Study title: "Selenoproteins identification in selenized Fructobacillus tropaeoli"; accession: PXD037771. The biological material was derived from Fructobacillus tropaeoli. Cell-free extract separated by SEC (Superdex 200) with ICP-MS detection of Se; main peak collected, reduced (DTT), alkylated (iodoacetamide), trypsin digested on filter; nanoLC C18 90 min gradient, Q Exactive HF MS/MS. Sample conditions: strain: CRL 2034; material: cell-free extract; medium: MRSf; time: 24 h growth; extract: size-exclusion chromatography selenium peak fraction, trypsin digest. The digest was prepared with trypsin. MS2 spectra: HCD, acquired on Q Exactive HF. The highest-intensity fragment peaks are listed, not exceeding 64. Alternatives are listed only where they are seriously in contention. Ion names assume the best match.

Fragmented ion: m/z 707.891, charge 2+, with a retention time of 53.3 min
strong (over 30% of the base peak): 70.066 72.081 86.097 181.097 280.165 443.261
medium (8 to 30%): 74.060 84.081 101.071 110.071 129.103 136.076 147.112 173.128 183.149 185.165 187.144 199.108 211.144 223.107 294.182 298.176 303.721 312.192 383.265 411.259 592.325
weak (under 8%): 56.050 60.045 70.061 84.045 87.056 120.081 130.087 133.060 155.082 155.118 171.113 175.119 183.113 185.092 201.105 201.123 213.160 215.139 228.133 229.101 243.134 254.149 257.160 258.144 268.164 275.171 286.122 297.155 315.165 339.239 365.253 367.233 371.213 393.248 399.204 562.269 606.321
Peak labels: 70.066: immonium P, 72.081: immonium V, 74.060: immonium T, 84.045: immonium Q-NH3, 84.081: immonium K-NH3, 86.097: immonium L/I, 101.071: immonium Q, 129.103: y1-H2O, 130.087: y1-NH3, 136.076: immonium Y, 147.112: y1, 171.113: int GL, 173.128: int TV-CO, 181.097: int PT-H2O, 183.113: int TV-H2O, 183.149: a2, 199.108: int PT, 201.105: int PM-CO, 201.123: int TV, 211.144: b2, 229.101: int PM, 257.160: y2-H2O, 258.144: y2-NH3, 275.171: y2, 280.165: int PTV-H2O, 286.122: int PMG, 294.182: b3-H2O, 297.155: int PAQ, 298.176: int PTV, 312.192: b3, 383.265: a4, 393.248: b4-H2O, 399.204: int PMGL, 411.259: b4, 443.261: y4, 562.269: int PMGLY, 606.321: y5
Leading candidate: IPTVPMGLYPAQK
Estimated probability: 0.99
Elemental formula: C66H107N15O17S
Share of listed intensity explained: 75%
Backbone bonds with an ion: 7 of 12
Observed mass: 1413.767 Da
Order not fixed by the main ion series: I1-P2, P5-L8, P10-A11